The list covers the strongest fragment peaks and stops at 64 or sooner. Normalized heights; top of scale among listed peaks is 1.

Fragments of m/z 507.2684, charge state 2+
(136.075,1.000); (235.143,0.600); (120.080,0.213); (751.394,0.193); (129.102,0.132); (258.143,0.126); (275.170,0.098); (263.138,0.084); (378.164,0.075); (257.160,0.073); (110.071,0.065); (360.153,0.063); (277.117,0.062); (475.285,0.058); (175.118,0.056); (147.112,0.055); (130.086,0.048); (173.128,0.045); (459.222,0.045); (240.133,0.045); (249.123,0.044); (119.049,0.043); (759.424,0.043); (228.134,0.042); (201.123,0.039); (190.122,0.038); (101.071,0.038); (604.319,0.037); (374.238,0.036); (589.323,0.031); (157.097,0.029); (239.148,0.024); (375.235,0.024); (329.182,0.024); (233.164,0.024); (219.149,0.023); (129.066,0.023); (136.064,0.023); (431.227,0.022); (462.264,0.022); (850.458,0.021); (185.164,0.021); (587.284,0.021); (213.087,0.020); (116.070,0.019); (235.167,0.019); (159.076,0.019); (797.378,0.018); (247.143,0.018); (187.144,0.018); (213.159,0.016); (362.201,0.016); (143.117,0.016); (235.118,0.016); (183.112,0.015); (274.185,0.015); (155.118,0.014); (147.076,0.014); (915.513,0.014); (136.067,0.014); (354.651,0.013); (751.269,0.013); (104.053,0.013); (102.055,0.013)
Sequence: YVFETVQK
Estimated probability: 99%
Calculated mass: 1012.5229 Da; Precursor neutral mass: 1012.522 Da; Residues the ladder does not order: F3-E4
Peaks accounted for: 101.071 (Q immonium), 102.055 (E immonium), 120.080 (F immonium), 129.102 (y1-18), 130.086 (y1-17), 136.075 (Y immonium), 147.112 (y1), 173.128 (int(TV-28)), 183.112 (int(TV-18)), 201.123 (int(TV)), 219.149 (int(VF-28)), 228.134 (int(VQ)), 235.143 (a2), 247.143 (int(VF)), 249.123 (int(FE-28)), 257.160 (y2-18), 258.143 (y2-17), 263.138 (b2), 275.170 (y2), 277.117 (int(FE)), 329.182 (int(TVQ)), 360.153 (int(FET-18)), 374.238 (y3), 378.164 (int(FET)), 475.285 (y4), 751.394 (y6), 850.458 (y7)

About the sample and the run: Protease: trypsin. Instrument: Q Exactive (fragmentation by HCD).